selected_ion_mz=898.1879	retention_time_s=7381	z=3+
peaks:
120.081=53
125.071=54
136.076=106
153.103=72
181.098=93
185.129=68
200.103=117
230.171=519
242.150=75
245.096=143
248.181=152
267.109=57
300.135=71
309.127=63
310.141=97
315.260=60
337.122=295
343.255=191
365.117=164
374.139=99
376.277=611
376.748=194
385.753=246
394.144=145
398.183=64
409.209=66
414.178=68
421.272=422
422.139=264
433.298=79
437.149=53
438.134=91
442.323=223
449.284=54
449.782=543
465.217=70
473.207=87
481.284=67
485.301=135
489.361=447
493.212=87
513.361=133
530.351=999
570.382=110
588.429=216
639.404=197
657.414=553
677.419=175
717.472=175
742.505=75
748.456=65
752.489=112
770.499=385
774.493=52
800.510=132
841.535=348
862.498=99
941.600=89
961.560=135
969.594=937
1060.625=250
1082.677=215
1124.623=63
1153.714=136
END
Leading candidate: [TMT6plex]-LVAGSLAGAIAQSSIYPM[Oxidation]EVLK[TMT6plex]
Probability: 0.99
Other possibilities: none close
Modified residues: a TMT 6/10/11-plex tag on the N-terminus, oxidation on M18 and a TMT 6/10/11-plex tag on K22
Formula: C116[13C]8H208N26[15N]2O35S
Error: +4.9 ppm
Explained intensity: 58%
Bond coverage: 16 of 21
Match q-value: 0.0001
From protein: Mitochondrial adenyl nucleotide antiporter SLC25A25 (Slc25a25, A2ASZ8)
Protein's organism: Mus musculus
Residues whose order the peaks leave open: G8-A9, Q12-I15, P17-M18
Interpreted peaks: imm Y 136.076, internal LA 185.129, internal AQ 200.103, cleaved tag 230.171, internal LAG 242.150, internal PM[Oxidation] 245.096, a1 315.260, b1 343.255, internal PM[Oxidation]E 374.139, y1 376.277, b2 442.323, y6-CH4SO²⁺ 449.284, internal PM[Oxidation]EV 473.207, y6²⁺ 481.284, y2 489.361, b3 513.361, b4 570.382, y3 588.429, b5-H2O 639.404, b5 657.414, y4 717.472, a6 742.505, b6-H2O 752.489, b6 770.499, y5-CH4SO 800.510, b7 841.535, a9 941.600, y6 961.560, b9 969.594, y7-CH4SO 1060.625, b10 1082.677, y7 1124.623, b11 1153.714

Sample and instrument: Origin (species): Mus musculus. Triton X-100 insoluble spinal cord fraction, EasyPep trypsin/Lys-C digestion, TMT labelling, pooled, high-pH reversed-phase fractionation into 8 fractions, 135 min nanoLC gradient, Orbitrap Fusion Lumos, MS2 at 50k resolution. Experimental condition: material: spinal cord, Triton X-100 insoluble fraction; extract: 0.5% Triton X-100 insoluble fraction. Proteins were subjected to digestion with trypsin. These spectra were measured on Orbitrap Fusion Lumos.